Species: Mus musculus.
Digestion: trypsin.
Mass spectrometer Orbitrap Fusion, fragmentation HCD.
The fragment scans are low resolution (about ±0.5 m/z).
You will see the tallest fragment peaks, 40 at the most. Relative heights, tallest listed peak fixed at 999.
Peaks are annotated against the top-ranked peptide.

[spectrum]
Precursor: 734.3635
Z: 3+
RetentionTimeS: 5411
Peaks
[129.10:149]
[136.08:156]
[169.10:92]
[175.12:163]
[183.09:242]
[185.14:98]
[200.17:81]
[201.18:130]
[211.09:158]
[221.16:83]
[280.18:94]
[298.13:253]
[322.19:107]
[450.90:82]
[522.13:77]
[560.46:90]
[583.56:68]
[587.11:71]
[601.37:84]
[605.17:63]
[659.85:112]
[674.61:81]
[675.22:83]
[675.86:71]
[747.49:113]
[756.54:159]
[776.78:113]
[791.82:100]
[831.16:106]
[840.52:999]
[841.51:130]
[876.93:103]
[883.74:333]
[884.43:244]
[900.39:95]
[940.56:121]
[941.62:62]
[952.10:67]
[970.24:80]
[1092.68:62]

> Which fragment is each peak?
136.08 imm. Y, 175.12 y1, 322.19 b3, 450.90 y7^2, 522.13 b5, 601.37 y10^2 or b6-18, 659.85 y17^3, 675.22 y11^2, 747.49 y12-18^2, 756.54 y12^2, 791.82 y13^2, 840.52 y14^2, 883.74 y15^2, 900.39 y7, 940.56 y16^2

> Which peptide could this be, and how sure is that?
* (-17.03)-QLPLSPAYFGEDGIFRHDR (prob. 99%)

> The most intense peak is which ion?
The signal at m/z 840.52 corresponds to y14^2, namely the last 14 residues (PAYFGEDGIFRHDR), charge 2+.

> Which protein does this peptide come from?
Pre-B-cell leukemia transcription factor-interacting protein 1 (Pbxip1, Q3TVI8), residues 631 to 649.

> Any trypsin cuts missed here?
The enzyme failed to cut after R16, giving a count of 1.

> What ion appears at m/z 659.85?
The signal at m/z 659.85 corresponds to y17^3, namely the last 17 residues (PLSPAYFGEDGIFRHDR), charge 3+.